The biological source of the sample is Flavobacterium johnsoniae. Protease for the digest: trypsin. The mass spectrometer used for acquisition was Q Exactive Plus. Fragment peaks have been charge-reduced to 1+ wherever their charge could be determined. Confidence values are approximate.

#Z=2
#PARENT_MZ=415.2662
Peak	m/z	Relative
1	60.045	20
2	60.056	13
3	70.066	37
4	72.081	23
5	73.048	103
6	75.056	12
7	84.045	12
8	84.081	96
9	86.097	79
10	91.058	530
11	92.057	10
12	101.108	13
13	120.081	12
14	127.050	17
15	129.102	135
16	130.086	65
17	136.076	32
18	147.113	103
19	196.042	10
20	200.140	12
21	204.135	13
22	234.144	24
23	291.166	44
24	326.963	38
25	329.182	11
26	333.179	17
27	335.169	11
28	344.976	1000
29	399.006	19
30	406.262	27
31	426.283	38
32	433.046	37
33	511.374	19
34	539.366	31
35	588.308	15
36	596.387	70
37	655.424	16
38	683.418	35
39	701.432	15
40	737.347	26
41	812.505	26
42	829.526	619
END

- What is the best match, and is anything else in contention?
  1) RGVIIGSK, probability 98%

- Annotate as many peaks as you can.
  m/z 147.113: y1
m/z 234.144: y2
m/z 291.166: y3
m/z 426.283: b4
m/z 539.366: b5
m/z 596.387: b6
m/z 683.418: b7
m/z 129.102: y1-H2O
m/z 130.086: y1-NH3
m/z 511.374: a5
m/z 655.424: a7
m/z 406.262: prec-H2O^2+
m/z 829.526: prec
m/z 60.045: S immonium
m/z 72.081: V immonium
m/z 84.081: K-NH3 immonium
m/z 86.097: L/I immonium
m/z 101.108: K immonium

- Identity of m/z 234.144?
  m/z 234.144 is identified as y2, representing the last 2 residues (SK), charge 1+.